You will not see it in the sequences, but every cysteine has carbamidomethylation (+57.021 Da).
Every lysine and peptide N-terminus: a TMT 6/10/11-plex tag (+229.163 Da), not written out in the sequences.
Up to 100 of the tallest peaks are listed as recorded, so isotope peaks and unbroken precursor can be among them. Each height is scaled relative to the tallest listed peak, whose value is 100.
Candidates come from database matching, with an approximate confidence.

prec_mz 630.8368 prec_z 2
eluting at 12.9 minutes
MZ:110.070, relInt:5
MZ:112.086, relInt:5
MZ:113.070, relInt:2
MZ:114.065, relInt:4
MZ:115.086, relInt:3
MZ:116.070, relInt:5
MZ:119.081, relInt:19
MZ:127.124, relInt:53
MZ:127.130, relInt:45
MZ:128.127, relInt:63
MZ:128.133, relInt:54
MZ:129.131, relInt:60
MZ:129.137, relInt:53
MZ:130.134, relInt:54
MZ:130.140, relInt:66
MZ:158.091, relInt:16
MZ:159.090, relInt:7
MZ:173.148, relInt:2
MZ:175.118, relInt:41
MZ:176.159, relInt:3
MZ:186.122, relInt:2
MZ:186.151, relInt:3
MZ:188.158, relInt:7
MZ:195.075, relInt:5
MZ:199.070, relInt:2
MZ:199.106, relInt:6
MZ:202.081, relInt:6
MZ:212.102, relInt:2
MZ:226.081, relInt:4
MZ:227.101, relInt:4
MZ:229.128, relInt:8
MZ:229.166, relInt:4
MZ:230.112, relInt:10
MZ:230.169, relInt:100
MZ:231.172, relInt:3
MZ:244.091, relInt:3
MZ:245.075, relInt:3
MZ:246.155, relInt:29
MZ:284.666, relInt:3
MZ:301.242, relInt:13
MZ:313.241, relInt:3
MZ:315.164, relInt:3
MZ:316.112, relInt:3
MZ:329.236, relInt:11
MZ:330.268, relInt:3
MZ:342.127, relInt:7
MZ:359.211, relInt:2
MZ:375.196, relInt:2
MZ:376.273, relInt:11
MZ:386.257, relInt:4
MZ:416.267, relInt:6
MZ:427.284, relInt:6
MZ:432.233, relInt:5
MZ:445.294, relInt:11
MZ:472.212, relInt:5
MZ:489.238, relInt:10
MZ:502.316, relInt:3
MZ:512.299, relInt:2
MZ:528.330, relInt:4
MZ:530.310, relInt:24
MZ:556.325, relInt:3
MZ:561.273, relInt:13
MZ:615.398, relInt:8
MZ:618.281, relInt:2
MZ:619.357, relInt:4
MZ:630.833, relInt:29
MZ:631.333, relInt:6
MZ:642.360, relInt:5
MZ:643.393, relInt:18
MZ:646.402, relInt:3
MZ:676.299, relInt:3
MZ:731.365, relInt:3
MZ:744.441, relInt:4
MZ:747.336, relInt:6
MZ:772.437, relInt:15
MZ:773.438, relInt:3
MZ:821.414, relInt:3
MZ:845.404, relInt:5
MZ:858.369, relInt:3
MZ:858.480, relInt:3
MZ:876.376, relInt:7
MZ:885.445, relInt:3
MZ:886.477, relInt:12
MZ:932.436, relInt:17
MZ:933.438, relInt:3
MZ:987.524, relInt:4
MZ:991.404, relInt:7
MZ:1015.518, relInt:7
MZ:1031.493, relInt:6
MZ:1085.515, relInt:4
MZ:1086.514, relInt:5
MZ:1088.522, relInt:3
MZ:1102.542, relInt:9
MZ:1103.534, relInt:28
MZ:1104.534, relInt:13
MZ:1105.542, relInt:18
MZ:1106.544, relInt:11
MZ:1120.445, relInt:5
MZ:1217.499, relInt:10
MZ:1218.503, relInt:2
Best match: VSNLENEAR [99%]
Modifications: only the fixed ones | Precursor mass error: -6.5 ppm | Share of listed intensity explained: 71% | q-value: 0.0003 | Neutral mass: 1259.659 Da | Stretches of unproven order: none
Peaks accounted for:
112.086 → R-NH3 immonium
127.124 → reporter ion
127.130 → reporter ion
128.127 → reporter ion
128.133 → reporter ion
129.131 → reporter ion
129.137 → reporter ion
130.134 → reporter ion
130.140 → reporter ion
158.091 → y1-NH3
175.118 → y1
229.128 → y2-NH3
230.169 → cleaved tag
231.172 → cleaved tag+i
246.155 → y2
301.242 → a1
315.164 → internal SNL
329.236 → b1
375.196 → y3
416.267 → b2
472.212 → y4-NH3
489.238 → y4
502.316 → a3
512.299 → b3-H2O
530.310 → b3
615.398 → a4
618.281 → y5
630.833 → parent^2
631.333 → parent^2+i
643.393 → b4
731.365 → y6
744.441 → a5
772.437 → b5
773.438 → b5+i
845.404 → y7
858.480 → a6
886.477 → b6
932.436 → y8
933.438 → y8+i
987.524 → a7
1015.518 → b7

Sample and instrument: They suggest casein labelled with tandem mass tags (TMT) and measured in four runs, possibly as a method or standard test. The peptides come from proteins digested with trypsin. Peptides were fragmented with HCD.